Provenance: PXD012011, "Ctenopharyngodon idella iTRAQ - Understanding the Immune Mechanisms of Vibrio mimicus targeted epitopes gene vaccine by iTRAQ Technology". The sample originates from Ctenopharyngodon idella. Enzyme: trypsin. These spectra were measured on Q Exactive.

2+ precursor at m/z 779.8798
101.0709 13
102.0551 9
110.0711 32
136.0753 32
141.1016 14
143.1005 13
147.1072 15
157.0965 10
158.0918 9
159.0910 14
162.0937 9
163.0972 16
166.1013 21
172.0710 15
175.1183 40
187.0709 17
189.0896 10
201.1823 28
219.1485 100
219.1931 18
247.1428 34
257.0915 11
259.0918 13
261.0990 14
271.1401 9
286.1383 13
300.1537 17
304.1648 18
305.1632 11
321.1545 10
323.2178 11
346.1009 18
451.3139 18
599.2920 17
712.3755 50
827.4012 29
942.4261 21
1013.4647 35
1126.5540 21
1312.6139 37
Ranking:
#1 FVGELADDLGGFYR (prob. 0.99)
PTMs: none; Calculated monoisotopic mass: 1557.7464 Da; Precursor mass error: -0.8 ppm; Matched intensity: 62%; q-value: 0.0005; Taxon: Ctenopharyngodon idella; Order taken from the database: F1-V2, G10-Y13
Ions assigned:
* 102.06 = immonium E
* 136.08 = immonium Y
* 157.10 = VG internal
* 158.09 = y1-NH3
* 175.12 = y1
* 187.07 = GE internal
* 219.15 = a2
* 247.14 = b2
* 286.14 = VGE internal
* 300.15 = GEL internal
* 304.16 = b3
* 321.15 = y2-NH3
* 599.29 = y5
* 712.38 = y6
* 827.40 = y7
* 942.43 = y8
* 1013.46 = y9
* 1126.55 = y10
* 1312.61 = y12